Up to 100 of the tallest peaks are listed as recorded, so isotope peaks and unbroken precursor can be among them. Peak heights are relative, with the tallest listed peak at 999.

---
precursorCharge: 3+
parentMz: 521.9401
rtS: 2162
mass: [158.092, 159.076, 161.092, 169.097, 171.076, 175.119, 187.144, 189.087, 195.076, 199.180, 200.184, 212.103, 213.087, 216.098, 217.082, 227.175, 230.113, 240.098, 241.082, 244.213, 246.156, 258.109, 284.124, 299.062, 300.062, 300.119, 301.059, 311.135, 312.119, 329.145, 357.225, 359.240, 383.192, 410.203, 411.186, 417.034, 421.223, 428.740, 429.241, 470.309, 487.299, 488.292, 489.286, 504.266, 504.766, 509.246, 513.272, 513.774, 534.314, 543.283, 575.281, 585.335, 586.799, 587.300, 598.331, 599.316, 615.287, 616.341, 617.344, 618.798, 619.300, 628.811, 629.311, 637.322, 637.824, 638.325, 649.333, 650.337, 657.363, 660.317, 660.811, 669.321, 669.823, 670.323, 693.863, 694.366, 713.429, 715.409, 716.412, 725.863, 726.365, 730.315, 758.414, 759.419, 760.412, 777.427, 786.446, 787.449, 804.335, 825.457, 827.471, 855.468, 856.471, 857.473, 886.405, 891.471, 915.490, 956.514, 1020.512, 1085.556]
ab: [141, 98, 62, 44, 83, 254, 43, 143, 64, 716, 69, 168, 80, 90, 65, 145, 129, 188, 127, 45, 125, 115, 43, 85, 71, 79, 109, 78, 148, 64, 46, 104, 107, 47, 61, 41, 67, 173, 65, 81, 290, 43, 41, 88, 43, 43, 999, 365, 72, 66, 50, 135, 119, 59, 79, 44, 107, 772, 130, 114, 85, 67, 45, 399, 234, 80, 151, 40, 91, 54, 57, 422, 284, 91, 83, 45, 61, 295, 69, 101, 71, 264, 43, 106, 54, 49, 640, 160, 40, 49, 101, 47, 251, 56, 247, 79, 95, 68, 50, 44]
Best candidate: IITSEENKDIVM[+15.9949]R [99%]
Modifications: oxidation on M12
Monoisotopic mass: 1562.7974 Da
Precursor mass error: +0.7 ppm
Cleavages seen: 10 of 12
Protein match: DSBA-like thioredoxin domain-containing protein (EHI_002140, C4M817)
Precursor neutral mass: 1562.798 Da
Assigned peaks:
  158.09 y1-NH3
  175.12 y1
  199.18 a2
  200.18 a2 isotope
  227.18 b2
  357.23 y3-CH4SO
  421.22 y3
  470.31 y4-CH4SO
  543.28 y9-CH4SO^2+
  575.28 y9^2+
  585.34 y5-CH4SO
  586.80 y10-CH4SO^2+
  587.30 y10-CH4SO^2+ isotope
  618.80 y10^2+
  619.30 y10^2+ isotope
  637.32 y11-CH4SO^2+
  637.82 y11-CH4SO^2+ isotope
  638.33 y11-CH4SO^2+ 2nd isotope
  649.33 y5
  650.34 y5 isotope
  660.32 y11-H2O^2+
  660.81 y11-NH3^2+
  669.32 y11^2+
  669.82 y11^2+ isotope
  670.32 y11^2+ 2nd isotope
  693.86 y12-CH4SO^2+
  694.37 y12-CH4SO^2+ isotope
  713.43 y6-CH4SO
  725.86 y12^2+
  726.37 y12^2+ isotope
  759.42 y6-H2O
  777.43 y6
  827.47 y7-CH4SO
  891.47 y7
  956.51 y8-CH4SO
  1020.51 y8
  1085.56 y9-CH4SO

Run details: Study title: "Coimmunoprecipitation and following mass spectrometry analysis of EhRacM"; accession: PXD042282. The specimen is from Entamoeba histolytica HM-1:IMSS. DSP crosslinking, anti-HA agarose immunoprecipitation, HA-peptide elution; SP3 cleanup, reduction/alkylation, on-bead trypsin digestion; nanoLC C18 reverse-phase, Orbitrap Fusion Lumos DDA with HCD; Mascot/Scaffold search. Sample conditions: strain: HM-1:IMSS; material: trophozoites; genotype: HA-EhRacM overexpression; treatment: DSP crosslinking; medium: BIS medium; extract: anti-HA co-immunoprecipitation eluate. Digestion was done with trypsin. Which instrument? Orbitrap Fusion Lumos.